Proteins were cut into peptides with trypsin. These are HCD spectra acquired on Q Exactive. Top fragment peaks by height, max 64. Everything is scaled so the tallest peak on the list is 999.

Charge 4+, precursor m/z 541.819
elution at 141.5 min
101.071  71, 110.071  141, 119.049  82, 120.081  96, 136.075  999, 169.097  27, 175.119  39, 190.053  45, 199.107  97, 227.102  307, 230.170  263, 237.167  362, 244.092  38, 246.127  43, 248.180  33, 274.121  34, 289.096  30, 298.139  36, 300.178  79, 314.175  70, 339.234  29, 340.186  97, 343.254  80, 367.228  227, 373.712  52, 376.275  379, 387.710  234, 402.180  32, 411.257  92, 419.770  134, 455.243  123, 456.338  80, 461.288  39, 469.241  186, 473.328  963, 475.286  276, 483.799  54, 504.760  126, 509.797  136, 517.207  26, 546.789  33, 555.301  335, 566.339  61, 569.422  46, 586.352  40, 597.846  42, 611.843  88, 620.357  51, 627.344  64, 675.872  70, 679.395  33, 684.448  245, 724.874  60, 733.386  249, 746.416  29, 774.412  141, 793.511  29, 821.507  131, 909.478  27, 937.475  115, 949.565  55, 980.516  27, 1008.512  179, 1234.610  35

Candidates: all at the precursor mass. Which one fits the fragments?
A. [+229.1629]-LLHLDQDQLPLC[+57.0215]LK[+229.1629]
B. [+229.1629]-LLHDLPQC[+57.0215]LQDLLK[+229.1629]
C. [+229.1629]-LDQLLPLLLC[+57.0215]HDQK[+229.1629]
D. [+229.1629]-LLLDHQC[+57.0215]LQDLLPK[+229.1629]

[+229.1629]-LLLDHQC[+57.0215]LQDLLPK[+229.1629], labeled D.

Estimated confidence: 99%
Fragment assignments: 101.071 is Q immonium, 110.071 is H immonium, 230.170 is whole tag, 237.167 is y2++, 244.092 is int(QD), 246.127 is int(C[+57.0215]L-CO), 274.121 is int(C[+57.0215]L), 289.096 is int(QC[+57.0215]), 343.254 is b1, 376.275 is y1, 402.180 is int(QC[+57.0215]L), 411.257 is b5++, 456.338 is b2, 473.328 is y2, 475.286 is b6++, 517.207 is int(C[+57.0215]LQD), 546.789 is b7-NH3++, 555.301 is b7++, 569.422 is b3, 611.843 is b8++, 675.872 is b9++, 684.448 is b4, 724.874 is b10-NH3++, 733.386 is b10++, 793.511 is a5, 821.507 is b5, 949.565 is b6